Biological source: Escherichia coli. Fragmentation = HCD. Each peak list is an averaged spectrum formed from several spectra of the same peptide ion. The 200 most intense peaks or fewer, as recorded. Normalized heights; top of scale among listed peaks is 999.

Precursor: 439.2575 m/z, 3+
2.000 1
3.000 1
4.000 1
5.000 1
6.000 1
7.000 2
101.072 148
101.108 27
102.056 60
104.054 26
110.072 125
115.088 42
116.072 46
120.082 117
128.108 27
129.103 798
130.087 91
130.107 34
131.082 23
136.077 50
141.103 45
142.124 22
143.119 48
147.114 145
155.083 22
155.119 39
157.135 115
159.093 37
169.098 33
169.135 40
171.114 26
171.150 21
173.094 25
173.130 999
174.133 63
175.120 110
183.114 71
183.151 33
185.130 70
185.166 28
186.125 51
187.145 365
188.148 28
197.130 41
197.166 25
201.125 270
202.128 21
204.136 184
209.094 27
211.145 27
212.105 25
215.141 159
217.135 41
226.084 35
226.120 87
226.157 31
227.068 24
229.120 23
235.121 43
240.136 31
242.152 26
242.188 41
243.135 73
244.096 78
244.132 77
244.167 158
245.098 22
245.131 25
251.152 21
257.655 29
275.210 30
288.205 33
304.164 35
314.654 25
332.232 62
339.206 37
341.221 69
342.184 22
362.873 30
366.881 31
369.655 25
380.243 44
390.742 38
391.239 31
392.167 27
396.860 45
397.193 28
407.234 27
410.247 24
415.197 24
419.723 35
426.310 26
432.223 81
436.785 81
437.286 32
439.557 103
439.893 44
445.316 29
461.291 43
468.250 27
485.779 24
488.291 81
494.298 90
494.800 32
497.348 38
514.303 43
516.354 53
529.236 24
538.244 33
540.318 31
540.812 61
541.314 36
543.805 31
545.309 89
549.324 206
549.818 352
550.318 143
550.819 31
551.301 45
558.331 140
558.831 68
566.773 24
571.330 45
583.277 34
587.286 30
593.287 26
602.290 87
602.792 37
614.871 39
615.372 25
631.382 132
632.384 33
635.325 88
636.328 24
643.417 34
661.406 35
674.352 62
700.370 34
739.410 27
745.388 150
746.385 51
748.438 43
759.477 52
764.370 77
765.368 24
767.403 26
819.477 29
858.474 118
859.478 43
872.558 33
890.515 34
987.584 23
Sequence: SLQDLKDALKGK (99%)
PTMs: none
Elemental formula: C57H102N16O19
Theoretical neutral mass: 1314.7507 Da
Explained intensity: 46%
Taxon: Escherichia coli
Fragment matches: a(2) at 173.130, y(1)-H2O at 129.103, y(10)-NH3 2+ at 549.818, b(2) at 201.125, y(10)-H2O 2+ at 549.324, y(2) at 204.136, immonium Q at 101.072, y(1) at 147.114, y(10)-NH3 2+ isotope at 550.318, y(10) 2+ at 558.331, y(6) at 631.382, y(1)-NH3 at 130.087, y(9) 2+ at 494.298, y(8) 2+ at 436.785, b(2)-H2O at 183.114, y(10) 2+ isotope at 558.831, a(2) isotope at 174.133, y(3) at 332.232, y(5) at 516.354, y(7) at 759.477, y(2)-H2O at 186.125, y(7) 2+ at 380.243, y(11) 2+ at 614.871, y(1)-H2O isotope at 130.107, y(6) isotope at 632.384, y(8) at 872.558, y(9) 2+ isotope at 494.800, y(8) 2+ isotope at 437.286, y(10)-NH3 2+ 2nd isotope at 550.819, y(4) at 445.316, immonium K at 101.108, y(11) 2+ isotope at 615.372, y(11) 3+ at 410.247, y(9) at 987.584, b(2) isotope at 202.128